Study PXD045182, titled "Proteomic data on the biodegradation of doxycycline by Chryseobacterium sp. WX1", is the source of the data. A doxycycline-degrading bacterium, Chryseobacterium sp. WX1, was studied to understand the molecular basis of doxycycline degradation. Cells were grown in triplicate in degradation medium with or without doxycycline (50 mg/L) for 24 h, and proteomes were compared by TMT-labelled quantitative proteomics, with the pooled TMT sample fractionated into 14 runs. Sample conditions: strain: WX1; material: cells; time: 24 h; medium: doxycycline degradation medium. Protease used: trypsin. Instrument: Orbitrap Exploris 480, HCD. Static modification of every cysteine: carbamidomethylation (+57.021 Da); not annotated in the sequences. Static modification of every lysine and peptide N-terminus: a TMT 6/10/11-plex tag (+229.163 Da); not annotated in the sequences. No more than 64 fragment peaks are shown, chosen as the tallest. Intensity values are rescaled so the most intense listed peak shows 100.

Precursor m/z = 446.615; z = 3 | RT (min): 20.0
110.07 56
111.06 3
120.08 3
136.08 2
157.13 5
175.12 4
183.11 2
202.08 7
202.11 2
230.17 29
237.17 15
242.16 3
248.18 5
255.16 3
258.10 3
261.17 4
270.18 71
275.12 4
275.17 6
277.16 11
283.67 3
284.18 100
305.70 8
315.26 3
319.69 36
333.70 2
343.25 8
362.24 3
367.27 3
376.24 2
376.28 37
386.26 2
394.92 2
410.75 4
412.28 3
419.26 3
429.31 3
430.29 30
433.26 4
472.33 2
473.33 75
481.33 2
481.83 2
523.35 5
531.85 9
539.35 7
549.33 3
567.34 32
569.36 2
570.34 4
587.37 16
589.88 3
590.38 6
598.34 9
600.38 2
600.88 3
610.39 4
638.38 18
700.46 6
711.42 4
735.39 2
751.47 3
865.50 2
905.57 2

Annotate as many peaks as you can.
284.18 -> b3^2; 473.33 -> y2; 110.07 -> immonium H; 376.28 -> y1; 319.69 -> b4^2; 567.34 -> b3; 430.29 -> b2; 230.17 -> whole tag; 638.38 -> b4; 587.37 -> y3; 237.17 -> y2^2; 343.25 -> b1; 539.35 -> a3; 275.17 -> b3-H2O^2; 700.46 -> y4; 570.34 -> y3-NH3; 433.26 -> b6^2; 610.39 -> a4; 549.33 -> b3-H2O; 315.26 -> a1; 412.28 -> b2-H2O; 751.47 -> b5; 376.24 -> b5^2; 569.36 -> y3-H2O; 865.50 -> b6

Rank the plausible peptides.
LSHALNPK, probability 0.99

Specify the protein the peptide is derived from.
DEAD/DEAH box helicase (AOB46_12040, A0A0N0IW53, Chryseobacterium indologenes), residues 552 to 559.